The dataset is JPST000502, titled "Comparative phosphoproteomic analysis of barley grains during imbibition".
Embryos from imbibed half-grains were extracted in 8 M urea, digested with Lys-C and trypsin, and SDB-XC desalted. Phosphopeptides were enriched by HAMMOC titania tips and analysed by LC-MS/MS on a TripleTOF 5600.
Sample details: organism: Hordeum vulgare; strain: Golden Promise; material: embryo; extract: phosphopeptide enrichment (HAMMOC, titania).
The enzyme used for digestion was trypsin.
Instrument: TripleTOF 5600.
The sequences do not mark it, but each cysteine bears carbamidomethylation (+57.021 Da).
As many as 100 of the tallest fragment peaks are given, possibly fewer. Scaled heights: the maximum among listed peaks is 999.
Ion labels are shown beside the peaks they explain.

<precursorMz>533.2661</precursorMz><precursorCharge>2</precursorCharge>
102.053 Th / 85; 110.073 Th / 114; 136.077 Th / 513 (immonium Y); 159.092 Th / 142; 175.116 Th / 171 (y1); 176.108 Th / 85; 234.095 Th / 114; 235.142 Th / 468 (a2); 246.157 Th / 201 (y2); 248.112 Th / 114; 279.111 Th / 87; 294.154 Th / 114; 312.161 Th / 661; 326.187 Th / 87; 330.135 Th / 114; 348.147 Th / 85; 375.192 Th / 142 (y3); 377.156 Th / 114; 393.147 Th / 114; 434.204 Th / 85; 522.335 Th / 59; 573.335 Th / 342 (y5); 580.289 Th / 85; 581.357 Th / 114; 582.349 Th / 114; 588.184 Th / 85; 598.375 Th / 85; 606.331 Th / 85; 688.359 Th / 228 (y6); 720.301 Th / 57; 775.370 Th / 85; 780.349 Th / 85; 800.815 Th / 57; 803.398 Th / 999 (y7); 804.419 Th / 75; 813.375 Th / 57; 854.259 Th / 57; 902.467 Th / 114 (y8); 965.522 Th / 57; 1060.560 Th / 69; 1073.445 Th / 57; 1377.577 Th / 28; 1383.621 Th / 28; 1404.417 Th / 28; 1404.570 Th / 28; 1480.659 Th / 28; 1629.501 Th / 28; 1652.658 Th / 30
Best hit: YVDDVVEAR (very strong)
Mods: none
Calculated monoisotopic mass: 1064.5138 Da
Mass error: +3.6 ppm
Bond coverage: 7 of 8
Measured neutral mass: 1064.518 Da
Residues whose order the peaks leave open: none